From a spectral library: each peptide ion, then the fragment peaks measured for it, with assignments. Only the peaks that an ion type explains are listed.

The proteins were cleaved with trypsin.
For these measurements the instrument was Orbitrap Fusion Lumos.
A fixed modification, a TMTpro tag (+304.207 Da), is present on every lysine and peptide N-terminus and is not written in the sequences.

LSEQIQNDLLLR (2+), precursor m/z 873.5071
175.119 22 y1
305.213 13 cleaved tag
358.136 11 int(QND)
390.303 13 a1
401.286 10 y3
418.298 36 b1
505.332 6 b2
514.369 100 y4
629.398 9 y5
634.373 14 b3
762.433 30 b4
864.496 10 precursor-H2O(2+)
871.500 12 y7
875.516 18 b5
984.583 10 y8
1003.569 8 b6
1112.640 32 y9
1232.644 21 b8
1241.681 13 y10
1328.716 73 y11
1441.795 14 b10-NH3
1458.818 8 b10
How sure: high, 99%